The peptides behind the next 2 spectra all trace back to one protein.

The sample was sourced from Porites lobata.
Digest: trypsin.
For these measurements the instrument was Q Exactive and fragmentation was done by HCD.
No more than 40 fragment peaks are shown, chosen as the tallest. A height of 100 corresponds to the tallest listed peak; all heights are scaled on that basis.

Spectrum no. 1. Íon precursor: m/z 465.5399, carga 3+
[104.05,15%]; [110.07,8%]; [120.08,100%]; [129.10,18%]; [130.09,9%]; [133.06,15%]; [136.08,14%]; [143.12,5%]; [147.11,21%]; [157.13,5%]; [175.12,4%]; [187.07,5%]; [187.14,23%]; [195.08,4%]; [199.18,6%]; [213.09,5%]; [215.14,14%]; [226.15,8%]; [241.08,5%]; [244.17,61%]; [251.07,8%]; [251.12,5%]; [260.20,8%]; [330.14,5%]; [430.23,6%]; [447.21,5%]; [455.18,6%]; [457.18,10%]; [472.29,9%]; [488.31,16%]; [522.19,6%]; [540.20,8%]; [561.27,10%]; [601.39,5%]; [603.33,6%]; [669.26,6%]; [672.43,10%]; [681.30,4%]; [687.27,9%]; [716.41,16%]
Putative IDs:
1) DAHDTFFMADPK (confidence 0.99)
What each peak is:
[104.05,15%] (imm(M)); [110.07,8%] (imm(H)); [120.08,100%] (imm(F)); [129.10,18%] (y1-H2O); [130.09,9%] (y1-NH3); [133.06,15%] (n/a); [136.08,14%] (n/a); [143.12,5%] (n/a); [147.11,21%] (y1); [157.13,5%] (n/a); [175.12,4%] (n/a); [187.07,5%] (b2); [187.14,23%] (n/a); [195.08,4%] (n/a); [199.18,6%] (n/a); [213.09,5%] (int(DP)); [215.14,14%] (n/a); [226.15,8%] (y2-H2O); [241.08,5%] (n/a); [244.17,61%] (y2); [251.07,8%] (n/a); [251.12,5%] (n/a); [260.20,8%] (n/a); [330.14,5%] (n/a); [430.23,6%] (y4); [447.21,5%] (n/a); [455.18,6%] (n/a); [457.18,10%] (n/a); [472.29,9%] (n/a); [488.31,16%] (n/a); [522.19,6%] (b5-H2O); [540.20,8%] (b5); [561.27,10%] (y5); [601.39,5%] (n/a); [603.33,6%] (n/a); [669.26,6%] (b6-H2O); [672.43,10%] (n/a); [681.30,4%] (n/a); [687.27,9%] (b6); [716.41,16%] (n/a)

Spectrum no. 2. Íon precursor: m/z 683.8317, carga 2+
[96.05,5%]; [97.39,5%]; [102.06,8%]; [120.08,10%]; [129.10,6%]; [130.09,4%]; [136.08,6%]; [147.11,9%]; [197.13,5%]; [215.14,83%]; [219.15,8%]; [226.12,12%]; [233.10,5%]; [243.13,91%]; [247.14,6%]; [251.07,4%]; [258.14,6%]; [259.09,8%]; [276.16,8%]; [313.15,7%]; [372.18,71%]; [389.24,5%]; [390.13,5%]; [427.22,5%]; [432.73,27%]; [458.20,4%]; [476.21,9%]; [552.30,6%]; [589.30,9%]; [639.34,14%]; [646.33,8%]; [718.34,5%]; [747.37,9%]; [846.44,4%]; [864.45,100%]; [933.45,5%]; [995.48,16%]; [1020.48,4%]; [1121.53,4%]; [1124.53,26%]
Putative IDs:
1) LEEMPQSYIEK (confidence 0.99)
What each peak is:
[96.05,5%] (n/a); [97.39,5%] (n/a); [102.06,8%] (imm(E)); [120.08,10%] (n/a); [129.10,6%] (y1-H2O); [130.09,4%] (y1-NH3); [136.08,6%] (imm(Y)); [147.11,9%] (y1); [197.13,5%] (n/a); [215.14,83%] (a2); [219.15,8%] (n/a); [226.12,12%] (int(PQ)); [233.10,5%] (n/a); [243.13,91%] (b2); [247.14,6%] (n/a); [251.07,4%] (n/a); [258.14,6%] (y2-H2O); [259.09,8%] (int(EE)); [276.16,8%] (y2); [313.15,7%] (int(PQS)); [372.18,71%] (b3); [389.24,5%] (y3); [390.13,5%] (int(EEM)); [427.22,5%] (n/a); [432.73,27%] (y7++); [458.20,4%] (n/a); [476.21,9%] (int(PQSY)); [552.30,6%] (y4); [589.30,9%] (int(PQSYI)); [639.34,14%] (y5); [646.33,8%] (n/a); [718.34,5%] (int(PQSYIE)); [747.37,9%] (n/a); [846.44,4%] (y7-H2O); [864.45,100%] (y7); [933.45,5%] (n/a); [995.48,16%] (y8); [1020.48,4%] (n/a); [1121.53,4%] (n/a); [1124.53,26%] (y9)
Probable co-eluting peptide: VFTSWTGGGAAASR/2 at m/z 684.34, with b2 247.14, y8 646.33, y9 747.37, y10 933.45, y11 1020.48, y12 1121.53

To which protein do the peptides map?
phenylalanine--tRNA ligase (PLOB_00012178, A0ABN8QZA1).

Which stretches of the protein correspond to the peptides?
DAHDTFFMADPK (272-283), LEEMPQSYIEK (287-297).

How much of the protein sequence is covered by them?
The covered part amounts to 23 of 500 residues (5%).